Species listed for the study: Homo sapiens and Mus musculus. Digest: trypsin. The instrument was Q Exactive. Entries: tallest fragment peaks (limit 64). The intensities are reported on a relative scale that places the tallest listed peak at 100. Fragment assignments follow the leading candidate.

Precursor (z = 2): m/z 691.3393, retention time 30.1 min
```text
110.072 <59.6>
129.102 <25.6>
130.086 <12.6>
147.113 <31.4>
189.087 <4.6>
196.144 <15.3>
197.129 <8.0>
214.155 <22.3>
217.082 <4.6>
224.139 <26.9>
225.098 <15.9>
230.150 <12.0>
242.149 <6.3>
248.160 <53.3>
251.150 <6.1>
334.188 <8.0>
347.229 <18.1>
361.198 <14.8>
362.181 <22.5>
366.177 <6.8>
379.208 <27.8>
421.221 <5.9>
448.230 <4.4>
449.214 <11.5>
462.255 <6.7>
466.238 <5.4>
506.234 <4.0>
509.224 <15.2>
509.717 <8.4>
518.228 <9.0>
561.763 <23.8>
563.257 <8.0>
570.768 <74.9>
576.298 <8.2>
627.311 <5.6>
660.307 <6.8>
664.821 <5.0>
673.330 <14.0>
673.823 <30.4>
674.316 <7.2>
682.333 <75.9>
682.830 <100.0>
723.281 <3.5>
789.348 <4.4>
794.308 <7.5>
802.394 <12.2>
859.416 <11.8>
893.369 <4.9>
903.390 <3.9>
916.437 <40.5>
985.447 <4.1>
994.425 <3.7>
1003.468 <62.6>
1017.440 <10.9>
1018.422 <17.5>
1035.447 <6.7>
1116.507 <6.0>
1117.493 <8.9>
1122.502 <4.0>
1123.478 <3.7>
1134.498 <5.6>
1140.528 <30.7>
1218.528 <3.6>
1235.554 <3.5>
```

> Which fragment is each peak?
147.11 is y_1 +K; 248.16 is y_2 +T; 347.23 is y_3 +V; 462.26 is y_4 +D; 576.30 is y_5 +N; 802.39 is y_7 +PE; 859.42 is y_8 +G; 916.44 is y_9 +G; 1003.47 is y_10 +S; 1140.53 is y_11 +H; 570.77 is y_11^2; 627.31 is y_12^2 +L; 242.15 is b_2 +QL; 379.21 is b_3 +H; 466.24 is b_4 +S; 1035.45 is b_10; 518.23 is b_10^2; 1235.55 is b_12 +VT; 129.10 is y_1-H2O; 130.09 is y_1-NH3; 230.15 is y_2-H2O; 561.76 is y_11-H2O^2; 224.14 is b_2-H2O; 361.20 is b_3-H2O; 362.18 is b_3-NH3; 448.23 is b_4-H2O; 449.21 is b_4-NH3; 506.23 is b_5-NH3; 563.26 is b_6-NH3; 660.31 is b_7-NH3; 789.35 is b_8-NH3; 903.39 is b_9-NH3; 1017.44 is b_10-H2O; 1018.42 is b_10-NH3; 509.22 is b_10-H2O^2; 509.72 is b_10-NH3^2; 1116.51 is b_11-H2O; 1117.49 is b_11-NH3; 1218.53 is b_12-NH3; 214.16 is a_2; 682.33 is p-H2O^2; 682.83 is p-NH3^2; 225.10 is int(HS); 251.15 is int(LH); 110.07 is H immonium

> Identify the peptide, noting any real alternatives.
QLHSGGPENDVTK
Conf.: very high, 99%

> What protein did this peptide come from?
Small kinetochore-associated protein (KNSTRN, Q9Y448, Homo sapiens), residues 125 to 137.

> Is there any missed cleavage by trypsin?
The peptide contains none.

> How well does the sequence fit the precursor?
Theoretical m/z = 691.3390, thus error = +0.5 ppm.